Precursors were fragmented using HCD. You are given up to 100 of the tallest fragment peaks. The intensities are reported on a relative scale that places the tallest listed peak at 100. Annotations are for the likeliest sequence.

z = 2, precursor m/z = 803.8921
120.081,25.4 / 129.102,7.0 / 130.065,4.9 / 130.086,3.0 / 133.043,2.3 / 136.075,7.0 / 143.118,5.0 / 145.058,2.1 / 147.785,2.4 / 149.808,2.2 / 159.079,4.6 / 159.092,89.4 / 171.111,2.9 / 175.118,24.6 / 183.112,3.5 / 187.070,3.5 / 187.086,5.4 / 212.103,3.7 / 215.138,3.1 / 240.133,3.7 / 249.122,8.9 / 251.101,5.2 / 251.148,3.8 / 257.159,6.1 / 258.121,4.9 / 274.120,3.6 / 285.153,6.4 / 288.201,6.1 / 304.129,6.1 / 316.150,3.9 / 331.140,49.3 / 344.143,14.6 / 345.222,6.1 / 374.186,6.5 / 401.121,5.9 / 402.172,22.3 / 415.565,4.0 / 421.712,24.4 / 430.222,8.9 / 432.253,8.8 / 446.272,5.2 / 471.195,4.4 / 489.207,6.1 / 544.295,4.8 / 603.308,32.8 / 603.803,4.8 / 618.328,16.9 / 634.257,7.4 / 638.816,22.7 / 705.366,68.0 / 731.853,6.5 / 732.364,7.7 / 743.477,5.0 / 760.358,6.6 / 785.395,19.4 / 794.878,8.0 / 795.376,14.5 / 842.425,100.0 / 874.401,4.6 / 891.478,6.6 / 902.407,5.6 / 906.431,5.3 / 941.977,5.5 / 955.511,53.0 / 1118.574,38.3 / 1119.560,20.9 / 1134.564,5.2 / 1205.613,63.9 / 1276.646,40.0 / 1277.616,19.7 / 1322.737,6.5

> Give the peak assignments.
y1 = 175.12 | y2 = 288.20 | y3 = 345.22 | y4 = 432.25 | y5 = 618.33 | y6 = 705.37 | y7 = 842.43 | y7++ = 421.71 | y8 = 955.51 | y9 = 1118.57 | y10 = 1205.61 | y10++ = 603.31 | y11 = 1276.65 | y11++ = 638.82 | y12++ = 731.85 | y13++ = 760.36 | b2 = 145.06 | b3 = 331.14 | b4 = 402.17 | b5 = 489.21 | b8 = 902.41 | b5-H2O = 471.20 | b6-H2O = 634.26 | precursor-H2O++ = 794.88 | precursor-NH3++ = 795.38 | GL-CO internal = 143.12 | GL internal = 171.11 | SY internal = 251.10 | LH internal = 251.15 | WA internal = 258.12 | imm(Y) = 136.08 | imm(W) = 159.09

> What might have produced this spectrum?
SGWASYLHSWSGLR
Conf.: 99%
Alternative assignments: none close

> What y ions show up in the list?
y1, y2, y3, y4, y5, y6, y7, y8, y9, y10, y11, y12 and y13.

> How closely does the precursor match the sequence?
Using the theoretical m/z of 803.8917, one obtains an error of +0.5 ppm.

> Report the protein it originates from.
GRIP and coiled-coil domain-containing protein 2 (GCC2, Q8IWJ2), residues 1671 to 1684.